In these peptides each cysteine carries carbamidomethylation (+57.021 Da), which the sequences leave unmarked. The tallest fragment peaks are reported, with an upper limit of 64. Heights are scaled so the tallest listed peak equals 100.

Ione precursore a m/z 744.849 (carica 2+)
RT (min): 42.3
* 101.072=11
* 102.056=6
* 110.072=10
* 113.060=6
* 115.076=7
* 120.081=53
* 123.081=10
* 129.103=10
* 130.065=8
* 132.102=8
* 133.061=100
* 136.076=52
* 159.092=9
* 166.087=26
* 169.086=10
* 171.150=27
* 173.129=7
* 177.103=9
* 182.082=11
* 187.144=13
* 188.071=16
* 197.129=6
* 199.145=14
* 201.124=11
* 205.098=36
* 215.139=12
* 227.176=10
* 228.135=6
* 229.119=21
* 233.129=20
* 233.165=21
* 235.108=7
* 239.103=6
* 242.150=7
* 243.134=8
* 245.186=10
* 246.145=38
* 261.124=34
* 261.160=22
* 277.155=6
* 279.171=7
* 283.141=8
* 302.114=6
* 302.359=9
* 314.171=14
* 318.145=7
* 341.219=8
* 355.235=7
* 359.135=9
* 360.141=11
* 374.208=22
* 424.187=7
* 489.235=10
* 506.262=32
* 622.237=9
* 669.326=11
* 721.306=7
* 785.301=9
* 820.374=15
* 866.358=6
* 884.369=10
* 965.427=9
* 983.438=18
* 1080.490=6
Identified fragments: 102.056 is E immonium, 120.081 is F immonium, 133.061 is y1, 136.076 is Y immonium, 171.150 is a2, 199.145 is b2, 228.135 is y2-H2O, 229.119 is y2-NH3, 233.129 is int(YP-CO), 246.145 is y2, 261.124 is int(YP), 277.155 is int(YL), 314.171 is b3, 360.141 is int(TEE), 374.208 is int(PYL), 424.187 is int(YPY), 489.235 is y4-NH3, 506.262 is y4, 669.326 is y5, 820.374 is b7, 965.427 is b8-H2O, 983.438 is b8, 1080.490 is b9
Peptide: VVDFTEEYPYLN (0.99)
Modified residues: none; Theoretical neutral mass: 1487.6820 Da; Explained intensity: 56%; Neutral mass: 1487.683 Da; Stretches of unproven order: F4-E7

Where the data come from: Sample organism: Legionella pneumophila. Proteins were proteolysed with trypsin. Peptides were fragmented with HCD and the spectra were recorded on Q Exactive.